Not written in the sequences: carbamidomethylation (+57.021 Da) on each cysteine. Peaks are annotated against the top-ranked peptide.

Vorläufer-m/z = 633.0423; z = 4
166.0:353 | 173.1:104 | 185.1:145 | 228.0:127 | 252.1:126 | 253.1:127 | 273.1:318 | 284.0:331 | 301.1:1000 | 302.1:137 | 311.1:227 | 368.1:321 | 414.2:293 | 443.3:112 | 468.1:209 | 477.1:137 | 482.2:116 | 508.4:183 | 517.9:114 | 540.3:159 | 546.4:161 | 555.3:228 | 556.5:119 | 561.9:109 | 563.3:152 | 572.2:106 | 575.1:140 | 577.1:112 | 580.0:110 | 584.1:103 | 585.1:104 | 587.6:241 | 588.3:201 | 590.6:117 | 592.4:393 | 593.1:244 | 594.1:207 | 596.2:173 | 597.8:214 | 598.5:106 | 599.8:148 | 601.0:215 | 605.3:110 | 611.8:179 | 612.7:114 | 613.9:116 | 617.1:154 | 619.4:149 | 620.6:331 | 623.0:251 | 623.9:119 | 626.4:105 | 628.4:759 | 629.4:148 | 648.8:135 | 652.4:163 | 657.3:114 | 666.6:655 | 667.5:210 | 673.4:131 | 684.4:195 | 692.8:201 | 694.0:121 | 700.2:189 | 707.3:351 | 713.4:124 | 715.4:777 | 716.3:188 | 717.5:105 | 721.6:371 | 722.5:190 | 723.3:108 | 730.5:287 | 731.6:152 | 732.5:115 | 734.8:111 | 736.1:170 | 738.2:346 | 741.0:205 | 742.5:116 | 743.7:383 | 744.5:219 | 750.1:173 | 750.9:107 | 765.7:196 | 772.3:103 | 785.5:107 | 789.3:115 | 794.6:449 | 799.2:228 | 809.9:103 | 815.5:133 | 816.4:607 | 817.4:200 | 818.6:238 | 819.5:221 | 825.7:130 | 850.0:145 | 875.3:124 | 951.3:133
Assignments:
| m/z | ion |
|---|---|
| 301.1 | b2 |
| 715.4 | y7 |
| 628.4 | y6 or b5 |
| 816.4 | y8 |
| 743.7 | y21+++ |
| 273.1 | a2 |
| 414.2 | b3 |
| 692.8 | y14++ |
| 817.4 | y8 M+1 |
| 716.3 | y7 M+1 |
| 652.4 | b11++ |
| 185.1 | y1 |
| 613.9 | y12++ |
| 443.3 | y4 |
Ranked matches:
1. YHLVDK[Label:13C(6)15N(2)]EHDSAEGSHTSGQSNGR[Label:13C(6)15N(4)]	99%
Formula: C90[13C]12H155N29[15N]6O40
Theoretical neutral mass: 2528.1395 Da
Precursor error: +0.2 ppm
Cleavages seen: 8 of 22
Protein match: Protein argonaute-2 (AGO2, Q9UKV8)
Position in protein: 815-837
Measured neutral mass: 2528.140 Da
Order not fixed by the main ion series: Y1-H2, V4-D9, S10-A11, E12-H15, S17-Q19, S20-G22

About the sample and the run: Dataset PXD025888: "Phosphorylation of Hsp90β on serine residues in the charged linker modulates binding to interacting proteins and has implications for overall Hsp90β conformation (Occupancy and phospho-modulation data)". Sampled organism(s): Homo sapiens. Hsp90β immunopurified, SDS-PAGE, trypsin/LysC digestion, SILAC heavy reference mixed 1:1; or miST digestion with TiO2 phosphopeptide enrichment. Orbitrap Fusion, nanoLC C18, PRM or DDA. For these measurements the instrument was Orbitrap Fusion. Fragment tolerance: 0.5 m/z.